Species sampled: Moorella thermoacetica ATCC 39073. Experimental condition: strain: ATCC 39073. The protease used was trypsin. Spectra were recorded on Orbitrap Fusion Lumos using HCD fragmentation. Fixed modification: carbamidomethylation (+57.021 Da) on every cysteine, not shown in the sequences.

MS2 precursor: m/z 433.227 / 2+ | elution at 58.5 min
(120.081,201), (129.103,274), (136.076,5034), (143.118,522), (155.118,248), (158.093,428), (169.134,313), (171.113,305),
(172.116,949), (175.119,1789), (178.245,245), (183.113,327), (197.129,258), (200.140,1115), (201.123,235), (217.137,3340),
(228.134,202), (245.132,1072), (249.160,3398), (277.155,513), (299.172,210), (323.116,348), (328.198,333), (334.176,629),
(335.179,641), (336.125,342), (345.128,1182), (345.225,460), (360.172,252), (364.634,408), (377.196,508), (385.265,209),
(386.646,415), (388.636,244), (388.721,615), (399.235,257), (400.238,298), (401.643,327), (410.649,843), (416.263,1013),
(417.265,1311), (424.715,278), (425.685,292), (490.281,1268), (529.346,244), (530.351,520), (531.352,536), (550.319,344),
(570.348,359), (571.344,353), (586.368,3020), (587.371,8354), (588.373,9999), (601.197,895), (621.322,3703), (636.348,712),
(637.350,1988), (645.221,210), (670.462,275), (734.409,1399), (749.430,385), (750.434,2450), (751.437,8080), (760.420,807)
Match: MLMLMAR (confidence 99%)
Mods: none; Monoisotopic mass: 864.4384 Da; Bonds covered: 5 of 6; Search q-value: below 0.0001; Stretches of unproven order: M5-A6
What each peak is: y5 (621.322); a2 (217.137); y1 (175.119); y6 (734.409); y4 (490.281); b2 (245.132); y3 (377.196); y1-NH3 (158.093); p-NH3++ (424.715); y3-NH3 (360.172)
Another precursor seems to contribute: IYGLAGLR [z=2] - b2 (277.155); b3 (334.176); y3 (345.225); y4 (416.263); y5 (529.346); y6 (586.368); y7 (749.430)